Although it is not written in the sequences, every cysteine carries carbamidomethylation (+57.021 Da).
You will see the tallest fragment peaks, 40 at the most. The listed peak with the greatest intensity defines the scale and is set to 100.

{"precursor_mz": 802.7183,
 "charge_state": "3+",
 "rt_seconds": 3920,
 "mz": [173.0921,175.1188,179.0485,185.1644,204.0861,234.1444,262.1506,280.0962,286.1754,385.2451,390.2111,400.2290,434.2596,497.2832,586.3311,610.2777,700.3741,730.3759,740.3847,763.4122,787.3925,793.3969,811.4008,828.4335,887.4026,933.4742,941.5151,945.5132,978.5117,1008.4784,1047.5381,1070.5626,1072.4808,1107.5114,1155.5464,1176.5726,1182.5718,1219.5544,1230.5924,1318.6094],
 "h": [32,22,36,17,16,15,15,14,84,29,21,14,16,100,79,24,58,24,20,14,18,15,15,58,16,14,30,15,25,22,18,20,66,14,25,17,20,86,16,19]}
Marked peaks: 175.1188: y1 +R; 262.1506: y2 +S; 390.2111: y4 +GA; 586.3311: y6 +PV; 700.3741: y7 +N; 828.4335: y8 +Q; 941.5151: y9 +I; 1070.5626: y10 +E; 1230.5924: y11 +C; 730.3759: b7; 787.3925: b8 +G; 811.4008: y8-NH3; 1107.5114: b21-H2O(2+)
Ranked matches:
- SATKNDIGPYECEIQNPVGASR (prob. 99%)
Monoisotopic mass: 2405.1281 Da | Error: +2.0 ppm | Matched intensity: 33% | Source protein: Cell adhesion molecule CEACAM7 (CEACAM7, Q14002) | Residues: 205-226 | Observed mass: 2405.133 Da | Residues the ladder does not order: S1-I7, P9-E11, P17-V18, G19-A20

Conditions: Digested with trypsin.